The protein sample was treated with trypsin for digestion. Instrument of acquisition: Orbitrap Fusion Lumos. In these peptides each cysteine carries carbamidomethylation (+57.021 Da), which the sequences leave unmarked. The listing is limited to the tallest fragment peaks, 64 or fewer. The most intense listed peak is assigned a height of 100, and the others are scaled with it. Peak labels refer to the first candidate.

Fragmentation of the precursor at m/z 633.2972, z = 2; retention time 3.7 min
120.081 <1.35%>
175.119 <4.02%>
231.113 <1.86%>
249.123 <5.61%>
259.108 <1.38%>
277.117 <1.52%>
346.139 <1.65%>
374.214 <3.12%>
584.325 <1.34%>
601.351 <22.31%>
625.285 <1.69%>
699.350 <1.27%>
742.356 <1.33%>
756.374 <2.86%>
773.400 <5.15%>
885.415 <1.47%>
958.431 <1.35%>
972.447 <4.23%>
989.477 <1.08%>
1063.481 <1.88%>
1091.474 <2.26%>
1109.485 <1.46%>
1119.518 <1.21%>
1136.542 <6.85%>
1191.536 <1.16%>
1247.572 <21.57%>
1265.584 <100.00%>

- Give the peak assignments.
  1265.58 parent; 601.35 y6; 1136.54 y11; 249.12 a2; 773.40 y8; 972.45 y10-NH3; 175.12 y1; 374.21 y4; 756.37 y8-NH3; 1091.47 b11; 1063.48 a11; 346.14 b3-H2O; 277.12 b2; 885.42 y9-NH3; 259.11 b2-H2O; 120.08 F immonium; 584.33 y6-NH3; 699.35 y7-NH3; 1119.52 y11-NH3; 989.48 y10

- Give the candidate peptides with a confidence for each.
  EFSEGDARGAAR
Chance of being right: 0.99
Next best: none found

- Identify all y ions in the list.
  y1, y4, y6, y8, y10 and y11.

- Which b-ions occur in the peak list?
  b2 and b11.

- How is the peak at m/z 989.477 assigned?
  m/z 989.477 is due to y10, that is, the last 10 residues (SEGDARGAAR), charge 1+.